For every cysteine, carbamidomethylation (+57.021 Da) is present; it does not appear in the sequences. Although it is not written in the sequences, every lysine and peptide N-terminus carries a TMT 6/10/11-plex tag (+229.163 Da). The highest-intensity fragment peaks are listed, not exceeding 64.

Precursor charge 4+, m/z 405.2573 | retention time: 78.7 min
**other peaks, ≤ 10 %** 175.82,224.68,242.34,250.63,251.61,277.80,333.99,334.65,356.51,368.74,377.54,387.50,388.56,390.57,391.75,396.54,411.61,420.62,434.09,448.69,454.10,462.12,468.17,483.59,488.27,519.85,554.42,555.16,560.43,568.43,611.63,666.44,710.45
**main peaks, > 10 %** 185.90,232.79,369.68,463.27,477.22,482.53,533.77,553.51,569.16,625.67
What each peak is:
| m/z | ion |
|---|---|
| 569.16 | b9++ |
| 533.77 | b8++ |
| 477.22 | b7++ |
| 369.68 | y3 |
| 625.67 | b10++ |
| 463.27 | b11+++ |
| 553.51 | y5 |
| 420.62 | b6++ |
| 390.57 | y7++ |
| 554.42 | y5 isotope |
| 434.09 | y8++ |
| 250.63 | b2++ |
Sequence: LRPGVSILALHGR
Assignment confidence: confident
Alternative assignments: none
Modifications: only the fixed ones
Elemental formula: C70[13C]4H129N22[15N]O17
Monoisotopic mass: 1617.0041 Da
Error: -2.5 ppm
Matched intensity: 76%
Taxon: Homo sapiens
Neutral mass: 1617.000 Da
Order not fixed by the main ion series: L1-R2, P3-V5, G12-R13

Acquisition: The analysed material came from Homo sapiens. Digestion of the proteins employed trypsin. MS2 spectra: CID, acquired on Orbitrap Fusion Lumos. Fragment m/z values are accurate only to about 0.5.